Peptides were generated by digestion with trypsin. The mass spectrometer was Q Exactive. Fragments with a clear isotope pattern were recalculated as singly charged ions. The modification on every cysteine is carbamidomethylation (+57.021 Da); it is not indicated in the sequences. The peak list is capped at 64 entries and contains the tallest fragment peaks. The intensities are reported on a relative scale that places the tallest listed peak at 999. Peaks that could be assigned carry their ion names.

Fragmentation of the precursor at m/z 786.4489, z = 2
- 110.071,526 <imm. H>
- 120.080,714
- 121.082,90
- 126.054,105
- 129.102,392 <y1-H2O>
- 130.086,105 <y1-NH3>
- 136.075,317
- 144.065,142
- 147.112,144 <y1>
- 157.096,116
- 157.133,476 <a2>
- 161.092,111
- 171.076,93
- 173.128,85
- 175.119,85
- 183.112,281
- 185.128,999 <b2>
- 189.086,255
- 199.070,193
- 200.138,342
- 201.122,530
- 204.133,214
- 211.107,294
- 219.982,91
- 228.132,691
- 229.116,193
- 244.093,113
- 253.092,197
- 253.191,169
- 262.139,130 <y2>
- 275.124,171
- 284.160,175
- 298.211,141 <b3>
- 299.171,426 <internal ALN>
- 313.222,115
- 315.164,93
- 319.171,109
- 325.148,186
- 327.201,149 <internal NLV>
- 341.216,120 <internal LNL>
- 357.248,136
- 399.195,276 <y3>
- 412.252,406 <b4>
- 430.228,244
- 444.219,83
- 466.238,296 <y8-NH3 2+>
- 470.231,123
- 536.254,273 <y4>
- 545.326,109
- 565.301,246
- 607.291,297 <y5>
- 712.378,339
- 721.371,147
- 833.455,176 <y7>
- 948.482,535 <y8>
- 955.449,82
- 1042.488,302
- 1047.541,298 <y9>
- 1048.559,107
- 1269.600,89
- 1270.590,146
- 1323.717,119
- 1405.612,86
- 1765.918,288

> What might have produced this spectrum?
IALNLVDIIAHHDK
How sure: confident, 99%

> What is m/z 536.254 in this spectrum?
The signal at m/z 536.254 is annotated y4: the last 4 residues (HHDK), charge 1+.

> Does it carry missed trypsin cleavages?
No missed sites.

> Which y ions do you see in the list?
y1, y2, y3, y4, y5, y7, y8 and y9.

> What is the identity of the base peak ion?
m/z 185.128 is assigned as b2, that is, the first 2 residues (IA), charge 1+.